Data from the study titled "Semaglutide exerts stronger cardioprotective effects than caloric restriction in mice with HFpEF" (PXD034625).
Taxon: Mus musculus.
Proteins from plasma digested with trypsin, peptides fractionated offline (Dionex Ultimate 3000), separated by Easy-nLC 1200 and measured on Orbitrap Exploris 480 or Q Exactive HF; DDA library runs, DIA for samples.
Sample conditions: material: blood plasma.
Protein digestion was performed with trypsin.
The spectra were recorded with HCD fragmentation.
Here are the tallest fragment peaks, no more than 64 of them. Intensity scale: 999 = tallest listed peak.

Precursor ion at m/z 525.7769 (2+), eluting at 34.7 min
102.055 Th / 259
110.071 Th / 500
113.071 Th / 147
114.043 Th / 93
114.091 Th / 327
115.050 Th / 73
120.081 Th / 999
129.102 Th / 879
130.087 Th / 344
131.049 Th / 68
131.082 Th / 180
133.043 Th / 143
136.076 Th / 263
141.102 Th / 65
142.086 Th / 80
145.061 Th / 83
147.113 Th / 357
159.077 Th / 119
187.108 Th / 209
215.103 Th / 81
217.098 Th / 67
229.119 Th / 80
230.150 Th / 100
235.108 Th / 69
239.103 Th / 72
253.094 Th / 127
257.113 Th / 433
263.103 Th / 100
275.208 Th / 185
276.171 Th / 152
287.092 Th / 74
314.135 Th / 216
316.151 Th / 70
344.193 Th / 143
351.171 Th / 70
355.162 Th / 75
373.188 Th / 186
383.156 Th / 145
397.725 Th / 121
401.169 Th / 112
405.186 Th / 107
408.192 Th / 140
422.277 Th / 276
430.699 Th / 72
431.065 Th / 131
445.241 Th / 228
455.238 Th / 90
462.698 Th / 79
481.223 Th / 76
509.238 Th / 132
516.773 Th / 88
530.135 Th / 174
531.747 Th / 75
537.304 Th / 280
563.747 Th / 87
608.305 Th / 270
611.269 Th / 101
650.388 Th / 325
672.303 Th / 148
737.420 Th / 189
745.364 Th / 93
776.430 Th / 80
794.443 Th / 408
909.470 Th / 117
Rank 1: (fo)-IDGSLDFKK, strong
Formula: C47H75N11O16; Backbone bonds with an ion: 8 of 8; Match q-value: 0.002; Protein match: Fibrinogen gamma chain (Fgg, Q8VCM7); Species: Mus musculus; Observed mass: 1049.539 Da; Residues the ladder does not order: none
Assignments: a1+ at 114.091, immonium F at 120.081, y1-H2O+ at 129.102, y1-NH3+ at 130.087, b1+ at 142.086, internal GS at 145.061, y1+ at 147.113, a2+ at 229.119, internal DF-CO at 235.108, b2-H2O+ at 239.103, b2+ at 257.113, internal DF at 263.103, y2+ at 275.208, internal FK at 276.171, b3+ at 314.135, internal SLD at 316.151, b4-H2O+ at 383.156, y7++ at 397.725, b4+ at 401.169, y3+ at 422.277, y8++ at 455.238, precursor-H2O++ at 516.773, y4+ at 537.304, b6-H2O+ at 611.269, y5+ at 650.388, y6+ at 737.420, y7-H2O+ at 776.430, y7+ at 794.443, y8+ at 909.470